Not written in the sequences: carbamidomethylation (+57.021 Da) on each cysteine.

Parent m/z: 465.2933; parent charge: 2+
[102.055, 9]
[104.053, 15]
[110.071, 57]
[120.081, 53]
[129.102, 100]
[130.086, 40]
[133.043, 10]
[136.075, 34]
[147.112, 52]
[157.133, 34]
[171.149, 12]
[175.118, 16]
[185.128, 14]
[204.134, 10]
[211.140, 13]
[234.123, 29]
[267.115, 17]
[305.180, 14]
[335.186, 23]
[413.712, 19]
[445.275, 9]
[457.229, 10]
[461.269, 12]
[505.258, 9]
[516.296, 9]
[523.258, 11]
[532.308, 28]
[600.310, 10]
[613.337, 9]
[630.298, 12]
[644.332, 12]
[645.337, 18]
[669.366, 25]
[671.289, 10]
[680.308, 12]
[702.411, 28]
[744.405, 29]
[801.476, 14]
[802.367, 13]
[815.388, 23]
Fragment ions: 129.102 [y(1)-H2O], 130.086 [y(1)-NH3], 147.112 [y(1)], 204.134 [y(2)], 211.140 [b(2)-NH3], 305.180 [y(3)], 461.269 [y(5)], 702.411 [y(7)], 801.476 [y(8)]
Best candidate: KVLQGVTGK
Certainty: 99%
PTMs: none | Elemental formula: C41H76N12O12 | Monoisotopic mass: 928.5706 Da | Error: +1.6 ppm | Matched intensity: 32% | Bonds covered: 6 of 8 | Observed mass: 928.572 Da | Order not fixed by the main ion series: L3-Q4, G5-V6

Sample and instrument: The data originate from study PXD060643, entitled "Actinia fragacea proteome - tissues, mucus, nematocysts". The biological source of the sample is Actinia fragacea. Recorded for this sample: material: nematocysts; extract: SDT buffer protein extract, trypsin digest. The sample was digested using trypsin. The spectra were recorded on Q Exactive HF.